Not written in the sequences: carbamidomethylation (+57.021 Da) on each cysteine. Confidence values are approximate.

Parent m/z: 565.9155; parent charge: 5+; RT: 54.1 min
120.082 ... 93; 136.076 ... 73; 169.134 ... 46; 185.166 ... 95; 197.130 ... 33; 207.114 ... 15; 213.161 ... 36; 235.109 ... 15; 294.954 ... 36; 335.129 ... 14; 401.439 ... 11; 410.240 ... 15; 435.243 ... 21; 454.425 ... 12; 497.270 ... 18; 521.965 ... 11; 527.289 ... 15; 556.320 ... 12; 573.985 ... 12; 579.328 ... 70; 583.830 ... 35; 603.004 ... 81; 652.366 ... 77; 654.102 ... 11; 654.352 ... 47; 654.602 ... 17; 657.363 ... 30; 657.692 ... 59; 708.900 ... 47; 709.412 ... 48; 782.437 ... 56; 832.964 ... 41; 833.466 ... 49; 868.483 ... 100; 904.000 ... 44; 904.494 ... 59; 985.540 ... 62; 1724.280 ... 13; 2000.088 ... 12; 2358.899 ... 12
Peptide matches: {"VIPVVNSFYAATFLHLAHVWRTQR": 0.90}
Monoisotopic mass: 2824.5289 Da | Precursor mass error: +4.3 ppm | Bonds covered: 11 of 23 | Taxon: Homo sapiens | Precursor neutral mass: 2824.541 Da
Labelled peaks: 120.082 imm F | 136.076 imm Y | 169.134 internal-PV-28 | 185.166 a2 | 197.130 internal-PV | 207.114 internal-SF-28 | 213.161 b2 | 235.109 internal-SF | 410.240 internal-PVVN | 435.243 y10(3+) | 521.965 y12(3+) | 527.289 y8(2+) | 579.328 y14(3+) | 583.830 y9(2+) | 603.004 y15(3+) | 652.366 y10(2+) | 657.363 y16(3+) | 657.692 y16(3+) M+1 | 708.900 y11(2+) | 709.412 b7 | 782.437 y12(2+) | 832.964 y13(2+) | 833.466 y13(2+) M+1 | 868.483 y14(2+) | 904.000 y15(2+) | 904.494 y15(2+) M+1 | 985.540 y16(2+)

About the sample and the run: The material is from Homo sapiens. The digest was prepared with trypsin. Fragmentation | HCD.